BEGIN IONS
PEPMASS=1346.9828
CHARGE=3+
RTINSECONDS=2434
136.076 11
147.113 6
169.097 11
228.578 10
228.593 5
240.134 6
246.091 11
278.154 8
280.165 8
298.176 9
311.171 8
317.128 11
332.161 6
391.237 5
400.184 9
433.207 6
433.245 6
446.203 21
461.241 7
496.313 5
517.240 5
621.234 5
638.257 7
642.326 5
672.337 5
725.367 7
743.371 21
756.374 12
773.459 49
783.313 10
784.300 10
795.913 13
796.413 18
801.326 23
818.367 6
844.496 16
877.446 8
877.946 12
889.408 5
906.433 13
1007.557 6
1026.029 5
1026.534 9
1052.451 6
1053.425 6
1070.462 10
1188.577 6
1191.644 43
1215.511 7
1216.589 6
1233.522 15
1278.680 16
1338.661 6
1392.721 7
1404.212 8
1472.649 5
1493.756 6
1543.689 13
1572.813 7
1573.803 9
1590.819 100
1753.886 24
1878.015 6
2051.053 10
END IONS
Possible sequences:
* NMAYTGYPTAYPAAAPAYNPSLYPTNSPSYAPATLLMK (very strong)
Mods: none; Calculated mass: 4037.9220 Da; Cleavages seen: 21 of 37; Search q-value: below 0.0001; Measured neutral mass: 4037.927 Da
Assignments: immonium Y 136.076 | y1+ 147.113 | int PA 169.097 | int PAA 240.134 | b2+ 246.091 | y2+ 278.154 | int PSL-H2O 280.165 | int PSL 298.176 | int PAAA 311.171 | b3+ 317.128 | int AYP 332.161 | y3+ 391.237 | int PTNS 400.184 | int YPTA 433.207 | int PAYN 446.203 | int PSLY 461.241 | int PATLL 496.313 | b6-NH3+ 621.234 | b6+ 638.257 | y7+ 773.459 | b7-H2O+ 783.313 | b7-NH3+ 784.300 | y15++ 795.913 | y15++ isotope 796.413 | b7+ 801.326 | y8+ 844.496 | y16++ 877.446 | y16++ isotope 877.946 | y9+ 1007.557 | y19++ 1026.029 | y19++ isotope 1026.534 | b10-H2O+ 1052.451 | b10-NH3+ 1053.425 | b10+ 1070.462 | y11+ 1191.644 | b11-H2O+ 1215.511 | b11+ 1233.522 | y12+ 1278.680 | y13+ 1392.721 | b14+ 1472.649 | y14+ 1493.756 | b15+ 1543.689 | y15-H2O+ 1572.813 | y15-NH3+ 1573.803 | y15+ 1590.819 | y16+ 1753.886 | y19+ 2051.053

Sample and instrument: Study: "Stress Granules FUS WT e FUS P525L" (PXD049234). Sample origin: Homo sapiens. Experimental condition: material: stress granule immunoprecipitate; genotype: FUS P525L; treatment: anti-GFP pull-down (GFP-G3BP1); stress: sodium arsenite 0.5 mM. Peptides were generated by digestion with trypsin. The measurements used Orbitrap Exploris 480 as the mass spectrometer and HCD for fragmentation.